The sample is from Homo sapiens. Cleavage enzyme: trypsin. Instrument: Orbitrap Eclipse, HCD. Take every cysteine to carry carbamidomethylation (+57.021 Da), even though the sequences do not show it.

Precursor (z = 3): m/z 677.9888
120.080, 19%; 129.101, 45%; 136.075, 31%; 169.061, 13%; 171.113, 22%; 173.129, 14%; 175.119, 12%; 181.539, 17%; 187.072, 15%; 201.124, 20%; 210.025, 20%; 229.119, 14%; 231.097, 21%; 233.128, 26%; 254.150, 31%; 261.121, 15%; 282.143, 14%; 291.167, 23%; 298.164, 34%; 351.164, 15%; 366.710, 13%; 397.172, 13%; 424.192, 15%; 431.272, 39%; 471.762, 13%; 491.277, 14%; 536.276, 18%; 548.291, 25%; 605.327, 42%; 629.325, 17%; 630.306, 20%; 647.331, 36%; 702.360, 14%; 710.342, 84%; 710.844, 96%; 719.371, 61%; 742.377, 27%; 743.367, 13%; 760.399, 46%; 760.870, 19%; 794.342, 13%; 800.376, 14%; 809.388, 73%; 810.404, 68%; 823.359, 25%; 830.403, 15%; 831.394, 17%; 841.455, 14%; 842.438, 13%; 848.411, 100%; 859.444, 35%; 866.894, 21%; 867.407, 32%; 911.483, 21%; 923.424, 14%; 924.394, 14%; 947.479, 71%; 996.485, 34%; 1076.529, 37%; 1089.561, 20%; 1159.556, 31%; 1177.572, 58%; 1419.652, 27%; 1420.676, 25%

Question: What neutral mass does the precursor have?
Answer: 2030.945 Da, the result of (m/z minus 1.00728) times 3.

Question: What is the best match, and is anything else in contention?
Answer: EGIDPTPYYWYTDQRK (prob. 0.99)

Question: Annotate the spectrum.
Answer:
y3	431.27
y6	810.40
y7	996.49
y8	1159.56
y10	1419.65
y11^2	760.87
y12^2	809.39
y13^2	866.89
b2	187.07
b7	710.34
y1-H2O	129.10
y5-H2O	629.33
y12-H2O^2	800.38
b2-H2O	169.06
b3-H2O	282.14
b4-H2O	397.17
imm. Y	136.08

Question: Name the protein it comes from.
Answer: Asparagine--tRNA ligase, cytoplasmic (NARS1, O43776), residues 492 to 507.

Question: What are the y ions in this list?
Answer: y3, y6, y7, y8, y10, y11, y12 and y13.